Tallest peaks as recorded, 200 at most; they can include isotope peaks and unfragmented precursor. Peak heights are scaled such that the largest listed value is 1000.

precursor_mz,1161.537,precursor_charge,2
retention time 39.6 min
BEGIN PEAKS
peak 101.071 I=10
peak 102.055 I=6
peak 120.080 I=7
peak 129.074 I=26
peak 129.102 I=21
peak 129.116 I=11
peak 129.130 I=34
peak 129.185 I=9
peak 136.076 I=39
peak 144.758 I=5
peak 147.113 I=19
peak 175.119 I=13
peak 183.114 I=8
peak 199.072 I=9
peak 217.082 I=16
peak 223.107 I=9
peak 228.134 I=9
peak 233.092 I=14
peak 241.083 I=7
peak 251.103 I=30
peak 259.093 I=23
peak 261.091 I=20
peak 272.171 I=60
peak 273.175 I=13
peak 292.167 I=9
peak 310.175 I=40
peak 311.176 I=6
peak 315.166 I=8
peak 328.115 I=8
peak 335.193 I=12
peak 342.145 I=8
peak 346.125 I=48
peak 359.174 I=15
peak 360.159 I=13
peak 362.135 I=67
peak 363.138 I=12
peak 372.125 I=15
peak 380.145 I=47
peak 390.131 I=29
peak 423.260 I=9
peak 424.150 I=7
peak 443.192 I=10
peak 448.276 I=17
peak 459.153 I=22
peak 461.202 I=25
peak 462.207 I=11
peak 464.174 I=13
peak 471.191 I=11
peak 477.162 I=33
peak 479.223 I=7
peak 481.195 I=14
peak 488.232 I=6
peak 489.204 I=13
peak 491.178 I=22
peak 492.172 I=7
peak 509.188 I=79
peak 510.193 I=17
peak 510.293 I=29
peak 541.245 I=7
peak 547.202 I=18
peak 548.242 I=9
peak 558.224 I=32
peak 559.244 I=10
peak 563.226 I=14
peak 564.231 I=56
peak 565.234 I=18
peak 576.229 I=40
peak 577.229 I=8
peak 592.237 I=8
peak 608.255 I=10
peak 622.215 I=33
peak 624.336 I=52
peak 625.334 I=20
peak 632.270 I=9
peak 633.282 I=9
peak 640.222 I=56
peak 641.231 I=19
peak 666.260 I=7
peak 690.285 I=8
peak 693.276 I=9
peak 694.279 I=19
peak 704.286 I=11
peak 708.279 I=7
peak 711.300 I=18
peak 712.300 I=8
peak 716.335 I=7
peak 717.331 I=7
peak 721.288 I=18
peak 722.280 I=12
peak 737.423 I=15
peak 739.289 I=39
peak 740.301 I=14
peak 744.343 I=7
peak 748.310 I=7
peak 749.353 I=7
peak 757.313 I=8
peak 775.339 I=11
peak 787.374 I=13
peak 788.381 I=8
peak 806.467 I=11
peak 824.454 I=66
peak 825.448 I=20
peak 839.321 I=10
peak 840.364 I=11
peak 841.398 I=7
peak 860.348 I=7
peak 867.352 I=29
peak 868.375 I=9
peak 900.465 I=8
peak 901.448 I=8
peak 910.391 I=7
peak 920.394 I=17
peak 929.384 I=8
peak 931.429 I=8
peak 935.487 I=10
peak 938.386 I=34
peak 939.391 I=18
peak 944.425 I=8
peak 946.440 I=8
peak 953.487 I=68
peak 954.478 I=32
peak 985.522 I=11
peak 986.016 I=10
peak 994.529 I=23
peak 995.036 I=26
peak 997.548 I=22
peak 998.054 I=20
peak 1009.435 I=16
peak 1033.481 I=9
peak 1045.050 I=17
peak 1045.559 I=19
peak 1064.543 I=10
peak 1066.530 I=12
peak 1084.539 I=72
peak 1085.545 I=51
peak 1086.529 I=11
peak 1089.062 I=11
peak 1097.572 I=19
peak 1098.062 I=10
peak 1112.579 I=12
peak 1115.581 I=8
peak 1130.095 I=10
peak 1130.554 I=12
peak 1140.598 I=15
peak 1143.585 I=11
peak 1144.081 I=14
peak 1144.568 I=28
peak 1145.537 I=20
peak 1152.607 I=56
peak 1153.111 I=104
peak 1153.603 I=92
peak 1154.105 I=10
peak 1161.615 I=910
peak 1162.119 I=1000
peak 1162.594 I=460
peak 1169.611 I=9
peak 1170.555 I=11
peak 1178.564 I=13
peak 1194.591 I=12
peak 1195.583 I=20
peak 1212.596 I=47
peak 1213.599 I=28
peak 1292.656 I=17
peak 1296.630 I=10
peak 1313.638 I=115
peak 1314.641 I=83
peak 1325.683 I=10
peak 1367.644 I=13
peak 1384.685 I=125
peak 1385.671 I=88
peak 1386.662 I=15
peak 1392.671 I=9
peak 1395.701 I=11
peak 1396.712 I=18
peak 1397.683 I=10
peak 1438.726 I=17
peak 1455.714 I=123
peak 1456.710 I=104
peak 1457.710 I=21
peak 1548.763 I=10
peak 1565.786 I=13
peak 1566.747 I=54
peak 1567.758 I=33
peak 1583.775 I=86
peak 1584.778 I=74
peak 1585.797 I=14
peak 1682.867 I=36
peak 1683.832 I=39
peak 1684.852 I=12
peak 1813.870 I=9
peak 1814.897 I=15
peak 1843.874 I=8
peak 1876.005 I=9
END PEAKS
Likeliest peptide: YSEEMVQAATQMESLNSLYK (firm, 99%)
Mods: none | Molecular formula: C99H156N24O36S2 | Intensity explained: 37% | Bonds covered: 18 of 19 | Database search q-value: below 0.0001 | Taxon: Cellulophaga lytica | Order not fixed by the main ion series: Y1-S2
Peak labels:
ion	m/z
y12	1384.685
y13	1455.714
y11	1313.638
y13 13C	1456.710
y14	1583.775
y11 13C	1314.641
b4	509.188
y14 13C	1584.778
y9	1084.539
y8	953.487
b3-18	362.135
y7	824.454
b5	640.222
y14-17	1566.747
y5	624.336
y9 13C	1085.545
int. SEE	346.125
y10	1212.596
b3	380.145
y2	310.175
b6	739.289
Y immonium	136.076
y15	1682.867
b8	938.386
y14-17 13C	1567.758
b5-18	622.215
int. SEEM	477.162
b2	251.103
y4	510.293
int. EEM	390.131
b7	867.352
y10 13C	1213.599
int. EE	259.093
b4-18	491.178
y1-18	129.102
y13 13C2	1457.710
y10-17	1195.583
y5 13C	625.334
int. EM	261.091
y1	147.113
b5 13C	641.231
a6	711.300
b8 13C	939.391
b6-18	721.288
b8-18	920.394
b4 13C	510.193
int. SE	217.082
b9	1009.435
y6	737.423
int. MVQ	359.174
int. EEM-18	372.125
b2-18	233.092
a4	481.195
y14-18	1565.786
y12-17	1367.644
int. EMV	360.159
int. EEMV	489.204
y10-18	1194.591
b3-18 13C	363.138
y9-18	1066.530
y11-17	1296.630
y8-18	935.487
Q immonium	101.071
int. SE-18	199.072
y3	423.260
y2-18	292.167
y16	1813.870
a2	223.107
int. VQ	228.134
a6 13C	712.300
int. SEE-18	328.115
int. SLN	315.166
int. EE-18	241.083
y2 13C	311.176
E immonium	102.055

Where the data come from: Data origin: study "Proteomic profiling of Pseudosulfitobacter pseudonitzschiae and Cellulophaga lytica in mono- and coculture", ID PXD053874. The study's record names Cellulophaga lytica and Pseudosulfitobacter pseudonitzschiae. Recorded for this sample: material: cells from agar colonies; medium: RMAR agar (1.2% agar). Digestion of the proteins employed trypsin. Instrument: Orbitrap Exploris 480, HCD.